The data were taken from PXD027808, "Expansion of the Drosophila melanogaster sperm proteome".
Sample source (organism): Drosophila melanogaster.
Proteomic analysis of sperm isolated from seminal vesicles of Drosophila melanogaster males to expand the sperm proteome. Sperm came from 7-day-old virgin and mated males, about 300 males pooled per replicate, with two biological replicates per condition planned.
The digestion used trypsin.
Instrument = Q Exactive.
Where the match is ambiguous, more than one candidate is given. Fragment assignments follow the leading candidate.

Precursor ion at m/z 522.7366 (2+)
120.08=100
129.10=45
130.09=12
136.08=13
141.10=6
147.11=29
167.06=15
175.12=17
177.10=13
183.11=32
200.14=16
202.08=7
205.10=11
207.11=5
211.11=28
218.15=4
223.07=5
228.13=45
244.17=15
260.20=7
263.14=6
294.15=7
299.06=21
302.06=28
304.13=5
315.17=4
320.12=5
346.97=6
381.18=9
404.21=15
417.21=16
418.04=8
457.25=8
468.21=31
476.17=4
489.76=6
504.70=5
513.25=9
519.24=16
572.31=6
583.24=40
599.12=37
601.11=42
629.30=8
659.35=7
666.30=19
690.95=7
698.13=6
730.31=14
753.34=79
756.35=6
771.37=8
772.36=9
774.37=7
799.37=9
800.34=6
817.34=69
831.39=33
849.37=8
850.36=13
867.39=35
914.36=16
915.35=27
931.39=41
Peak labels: immonium F 120.08 | y1-H2O 129.10 | y1-NH3 130.09 | y1 147.11 | a2 200.14 | b2-NH3 211.11 | b2 228.13 | y2 294.15 | b3 315.17 | y3 381.18 | y4-CH4SO 404.21 | y4 468.21 | y5-CH4SO 519.24 | y5 583.24 | y6 730.31 | y7-CH4SO 753.34 | y7 817.34 | y8-CH4SO 867.39 | y8-NH3 914.36 | y8 931.39
Peptide: INSFDSSM[Oxidation]K (high, 99%)
PTMs: oxidation on M8
Calculated mass: 1043.4594 Da
Explained intensity: 55%
Bonds covered: 8 of 8
Source protein: Tektin (Tektin-A, Q9V3M9)
Organism: Drosophila melanogaster